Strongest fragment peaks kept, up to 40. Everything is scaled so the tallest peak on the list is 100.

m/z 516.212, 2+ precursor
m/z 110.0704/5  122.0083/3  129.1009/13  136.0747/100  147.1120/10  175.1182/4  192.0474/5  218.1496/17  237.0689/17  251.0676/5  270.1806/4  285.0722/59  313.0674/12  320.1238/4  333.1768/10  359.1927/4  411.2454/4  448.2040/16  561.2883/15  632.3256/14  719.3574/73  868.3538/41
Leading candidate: YC[Methylthio]SAIDDAK (confident)
Source protein: Carboxylic ester hydrolase (ACE-1, F6LW93)
Residues: 563-571
Observed mass: 1030.409 Da
Order taken from the database: none
Fragment matches:
m/z 110.0704/5(?)  122.0083/3(?)  129.1009/13(y1-H2O)  136.0747/100(immonium Y)  147.1120/10(y1)  175.1182/4(?)  192.0474/5(?)  218.1496/17(y2)  237.0689/17(?)  251.0676/5(?)  270.1806/4(?)  285.0722/59(a2)  313.0674/12(b2)  320.1238/4(?)  333.1768/10(y3)  359.1927/4(?)  411.2454/4(?)  448.2040/16(y4)  561.2883/15(y5)  632.3256/14(y6)  719.3574/73(y7)  868.3538/41(y8)

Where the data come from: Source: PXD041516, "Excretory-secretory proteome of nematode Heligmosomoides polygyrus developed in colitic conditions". This one is from Heligmosomoides polygyrus bakeri. Experimental condition: material: excretory-secretory products; time: L4 stage (6 days post infection). Digested with trypsin. Spectra were acquired on LTQ Orbitrap Elite.